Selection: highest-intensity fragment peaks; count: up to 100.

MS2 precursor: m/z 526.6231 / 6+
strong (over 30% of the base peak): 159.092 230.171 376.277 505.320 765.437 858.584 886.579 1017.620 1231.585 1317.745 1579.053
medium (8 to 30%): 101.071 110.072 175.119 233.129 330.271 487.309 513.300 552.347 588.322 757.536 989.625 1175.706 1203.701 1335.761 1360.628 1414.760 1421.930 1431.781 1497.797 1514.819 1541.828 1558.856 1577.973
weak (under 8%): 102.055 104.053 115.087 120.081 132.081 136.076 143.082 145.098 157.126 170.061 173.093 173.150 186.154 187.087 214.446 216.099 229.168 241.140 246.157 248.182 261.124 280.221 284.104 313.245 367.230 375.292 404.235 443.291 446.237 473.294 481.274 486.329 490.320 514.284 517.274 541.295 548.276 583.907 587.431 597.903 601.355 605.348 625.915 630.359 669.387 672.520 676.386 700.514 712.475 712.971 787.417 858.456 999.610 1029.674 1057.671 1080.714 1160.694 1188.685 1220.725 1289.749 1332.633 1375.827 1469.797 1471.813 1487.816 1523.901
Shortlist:
1. (tmt)-K(tmt)LGEMWNNTAADDK(tmt)QPYEK(tmt): 99%
Chemical formula: C129[13C]16H228N30[15N]4O41S | Calculated monoisotopic mass: 3153.6940 Da | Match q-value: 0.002 | Taxon: Homo sapiens
Ions assigned:
101.07 Imm-Q
102.06 Imm-E
104.05 Imm-M
115.09 internal AA-28
136.08 Imm-Y
143.08 internal AA
145.10 internal TA-28
159.09 Imm-W
173.09 internal TA
216.10 internal NT
230.17 tag ion
233.13 internal PY-28
261.12 internal PY
376.28 y1
473.29 internal DK(tmt)
487.31 y2-18
505.32 y2
587.43 b1
588.32 internal DDK(tmt)
601.36 internal DK(tmt)Q
672.52 a2
700.51 b2
757.54 b3
765.44 y4
858.58 a4
886.58 b4
989.63 a5
999.61 b5-18
1017.62 b5
1175.71 a6
1203.70 b6
1289.75 a7
1317.75 b7
1414.76 b8-17
1431.78 b8
1514.82 b9-18

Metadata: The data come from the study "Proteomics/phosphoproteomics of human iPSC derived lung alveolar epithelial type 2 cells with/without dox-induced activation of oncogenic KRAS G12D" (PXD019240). The sample analysed here came from Homo sapiens. The protease used was trypsin. MS used: Q Exactive HF-X. Multiply charged fragments may be listed at their singly charged m/z, since the data were charge-deconvoluted.